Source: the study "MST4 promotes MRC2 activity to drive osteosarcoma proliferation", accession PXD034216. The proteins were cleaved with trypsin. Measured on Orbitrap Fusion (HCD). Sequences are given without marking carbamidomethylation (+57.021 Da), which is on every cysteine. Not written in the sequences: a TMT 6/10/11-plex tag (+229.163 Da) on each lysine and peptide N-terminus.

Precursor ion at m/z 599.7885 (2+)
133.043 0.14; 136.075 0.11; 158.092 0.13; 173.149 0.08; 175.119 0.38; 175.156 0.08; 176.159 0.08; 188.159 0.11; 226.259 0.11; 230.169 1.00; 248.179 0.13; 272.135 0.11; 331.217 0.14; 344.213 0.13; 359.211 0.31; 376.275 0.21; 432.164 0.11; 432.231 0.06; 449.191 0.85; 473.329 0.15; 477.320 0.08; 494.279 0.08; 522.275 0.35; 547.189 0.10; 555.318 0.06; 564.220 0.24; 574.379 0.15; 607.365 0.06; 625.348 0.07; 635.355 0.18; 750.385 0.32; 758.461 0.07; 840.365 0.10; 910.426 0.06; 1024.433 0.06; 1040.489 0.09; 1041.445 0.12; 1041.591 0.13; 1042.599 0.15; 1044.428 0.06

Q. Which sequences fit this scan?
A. EYIN(deam)CNR, very strong, 99%

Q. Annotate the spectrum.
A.
230.169: cleaved tag
449.191: y3
175.119: y1
522.275: b2
750.385: b4
359.211: b1
564.220: y4
635.355: b3
331.217: a1
133.043: imm(C(cam))
158.092: y1-NH3
272.135: y2-NH3
432.164: y3-NH3
136.075: imm(Y)
840.365: y6
547.189: y4-NH3
494.279: a2
607.365: a3

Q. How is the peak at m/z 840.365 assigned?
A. Identity of m/z 840.365: y6 - the last 6 residues (YINCNR), charge 1+.